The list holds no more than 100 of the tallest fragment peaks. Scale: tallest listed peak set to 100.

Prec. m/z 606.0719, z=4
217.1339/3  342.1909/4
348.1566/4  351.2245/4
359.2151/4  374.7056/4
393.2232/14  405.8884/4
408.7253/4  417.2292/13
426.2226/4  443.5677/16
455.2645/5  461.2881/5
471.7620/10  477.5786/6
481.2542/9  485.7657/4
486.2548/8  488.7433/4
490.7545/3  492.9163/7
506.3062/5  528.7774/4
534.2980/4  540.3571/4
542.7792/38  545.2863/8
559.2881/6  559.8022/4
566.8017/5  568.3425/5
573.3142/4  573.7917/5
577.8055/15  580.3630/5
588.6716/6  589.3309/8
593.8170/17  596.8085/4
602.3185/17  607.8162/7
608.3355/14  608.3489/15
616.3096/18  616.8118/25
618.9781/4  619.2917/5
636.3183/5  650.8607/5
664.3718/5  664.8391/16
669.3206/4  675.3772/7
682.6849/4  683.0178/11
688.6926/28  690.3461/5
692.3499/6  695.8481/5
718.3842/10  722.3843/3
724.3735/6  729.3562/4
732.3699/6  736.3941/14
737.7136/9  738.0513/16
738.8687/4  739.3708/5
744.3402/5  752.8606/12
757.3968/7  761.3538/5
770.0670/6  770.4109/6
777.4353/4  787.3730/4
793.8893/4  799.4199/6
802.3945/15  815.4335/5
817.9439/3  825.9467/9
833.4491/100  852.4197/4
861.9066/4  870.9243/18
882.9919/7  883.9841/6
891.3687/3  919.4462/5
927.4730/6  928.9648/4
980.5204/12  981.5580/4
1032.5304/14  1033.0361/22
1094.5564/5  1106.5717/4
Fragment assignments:
  393.2232 y3
  506.3062 y4
  736.3941 y6
  833.4491 y7
  417.2292 y7++
  980.5204 y8
  490.7545 y8++
  1094.5564 y9
  616.3096 y10++
  752.8606 y13++
  802.3945 y14++
  870.9243 y15++
  927.4730 y16++
  1032.5304 y18++
  688.6926 y18+++
  737.7136 y19+++
  770.0670 y20+++
  455.2645 b4
  568.3425 b5
  481.2542 b13+++
  718.3842 y6-H2O
  815.4335 y7-H2O
  636.3183 y11-NH3++
  744.3402 y13-NH3++
  793.8893 y14-NH3++
  861.9066 y15-H2O++
  540.3571 a5
  461.2881 int(PLLH)
  675.3772 int(PLLHVD)
  616.8118 y10++ M+1
  738.0513 y19+++ M+1
  1033.0361 y18++ M+1
Proposed peptide: IPFPLLHVDTGHNFPETIAFR
Assignment confidence: 99%
Chemical formula: C115H169N29O29; Calculated mass: 2420.2641 Da; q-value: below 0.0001; Source protein: Sulfate adenylyltransferase subunit 2 (cysD, A0A1G5AV49); Position in protein: 54-74; Order not fixed by the main ion series: D9-G11, E16-T17, A19-R21

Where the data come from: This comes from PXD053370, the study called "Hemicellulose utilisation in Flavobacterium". Material from Flavobacterium sp. F52 was analysed. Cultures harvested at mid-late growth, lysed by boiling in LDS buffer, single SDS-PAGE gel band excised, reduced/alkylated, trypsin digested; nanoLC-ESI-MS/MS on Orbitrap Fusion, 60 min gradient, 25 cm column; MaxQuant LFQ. Sample details: strain: DSM2064 (UW101); material: whole cells; medium: minimal A medium with xyloglucan. The protease used was trypsin. Analysis was carried out on Orbitrap Fusion.